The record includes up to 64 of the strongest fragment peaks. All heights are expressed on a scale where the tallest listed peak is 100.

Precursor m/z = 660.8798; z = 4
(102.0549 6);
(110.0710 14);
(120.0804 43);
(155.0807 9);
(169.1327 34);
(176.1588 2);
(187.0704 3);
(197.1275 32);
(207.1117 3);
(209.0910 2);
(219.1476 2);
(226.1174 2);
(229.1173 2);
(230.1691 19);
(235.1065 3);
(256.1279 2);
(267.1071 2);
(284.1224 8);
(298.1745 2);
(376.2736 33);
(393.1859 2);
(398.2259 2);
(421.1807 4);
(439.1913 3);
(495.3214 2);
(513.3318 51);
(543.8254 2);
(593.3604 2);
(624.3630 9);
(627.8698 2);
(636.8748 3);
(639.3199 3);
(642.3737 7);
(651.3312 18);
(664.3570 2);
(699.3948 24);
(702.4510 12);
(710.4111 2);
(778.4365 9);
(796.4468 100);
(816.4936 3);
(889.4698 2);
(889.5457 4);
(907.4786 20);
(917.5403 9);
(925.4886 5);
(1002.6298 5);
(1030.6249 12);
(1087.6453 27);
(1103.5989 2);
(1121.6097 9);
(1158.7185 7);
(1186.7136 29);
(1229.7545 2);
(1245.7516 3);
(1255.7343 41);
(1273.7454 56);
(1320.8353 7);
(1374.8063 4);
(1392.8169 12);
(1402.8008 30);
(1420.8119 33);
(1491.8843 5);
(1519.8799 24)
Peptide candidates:
1) [TMT6plex]-K[TMT6plex]DNTLGVSFVPVEPGEHK[TMT6plex] - 99%
Formula: C111[13C]12H197N26[15N]3O34 | Calculated monoisotopic mass: 2639.4891 Da | Error: +0.4 ppm | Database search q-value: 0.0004 | Protein match: Calponin-homology (CH) domain-containing protein (NEMVEDRAFT_v1g239614, A7RNL3) | Species: Nematostella vectensis | Neutral mass: 2639.490 Da | Order taken from the database: K1-D2, P11-V12
Explained peaks: 102.05 Imm-E; 110.07 Imm-H; 120.08 Imm-F; 155.08 int PG; 169.13 int VP-CO; 187.07 int GE; 197.13 int VP; 207.11 int SF-CO; 229.12 int VE; 230.17 cleaved tag; 235.11 int SF; 267.11 int EH; 284.12 int EPG; 376.27 y1; 421.18 int PGEH; 495.32 y2-H2O; 513.33 y2; 624.36 y3-H2O; 642.37 y3; 699.39 y4; 702.45 b2; 778.44 y5-H2O; 796.45 y5; 816.49 b3; 889.55 a4; 907.48 y6-H2O; 917.54 b4; 925.49 y6; 1002.63 a5; 1030.62 b5; 1087.65 b6; 1103.60 y8-H2O; 1121.61 y8; 1158.72 a7; 1186.71 b7; 1245.75 a8; 1255.73 b8-H2O; 1273.75 b8; 1392.82 a9; 1402.80 b9-H2O; 1420.81 b9; 1491.88 a10; 1519.88 b10

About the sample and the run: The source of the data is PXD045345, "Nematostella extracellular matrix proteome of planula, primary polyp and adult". Source organism: Nematostella vectensis. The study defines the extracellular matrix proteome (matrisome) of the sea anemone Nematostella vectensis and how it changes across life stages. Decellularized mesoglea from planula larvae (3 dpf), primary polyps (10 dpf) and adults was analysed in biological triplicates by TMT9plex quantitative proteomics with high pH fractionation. Sample conditions: material: decellularized mesoglea (extracellular matrix). Proteins were proteolysed with trypsin. Instrument of acquisition: Q Exactive.